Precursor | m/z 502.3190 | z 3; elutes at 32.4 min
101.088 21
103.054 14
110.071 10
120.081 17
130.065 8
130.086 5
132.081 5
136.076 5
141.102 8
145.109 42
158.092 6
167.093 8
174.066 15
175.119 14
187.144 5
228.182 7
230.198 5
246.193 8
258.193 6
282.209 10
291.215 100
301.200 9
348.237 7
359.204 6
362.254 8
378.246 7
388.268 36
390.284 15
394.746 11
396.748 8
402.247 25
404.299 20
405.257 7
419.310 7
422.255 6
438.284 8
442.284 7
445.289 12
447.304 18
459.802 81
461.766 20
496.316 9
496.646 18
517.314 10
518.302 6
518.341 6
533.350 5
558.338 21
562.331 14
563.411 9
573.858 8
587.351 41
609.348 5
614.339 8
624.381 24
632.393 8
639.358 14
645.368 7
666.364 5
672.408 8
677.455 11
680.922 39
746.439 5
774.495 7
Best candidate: (+144.10)-LTLDIQNK(+144.10)K(+144.10) (prob. 0.99)
Calculated mass: 1503.9350 Da; Precursor error: +0.1 ppm; Intensity explained: 42%; Cleavages seen: 7 of 8; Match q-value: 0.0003; From protein: Apolipoprotein B-100 (APOB, P04114); Protein's organism: Homo sapiens; Precursor neutral mass: 1503.935 Da; Residues whose order the peaks leave open: I5-Q6
Fragment matches: 291.22: y1; 563.41: y2; 282.21: y2²⁺; 677.46: y3; 459.80: y5²⁺; 517.31: y6²⁺; 573.86: y7²⁺; 624.38: y8²⁺; 258.19: b1; 587.35: b4; 394.75: y4-NH3²⁺; 230.20: a1; 496.32: prec-H2O³⁺; 496.65: prec-NH3³⁺; 145.11: whole tag

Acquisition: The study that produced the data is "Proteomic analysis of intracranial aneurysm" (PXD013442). Sample source (organism): Homo sapiens. Recorded for this sample: material: brain vessel tissue; groups in itraq mix: control and three intracranial aneurysm subgroups (pooled). The protease here was trypsin. Run on LTQ Orbitrap, fragmented with HCD.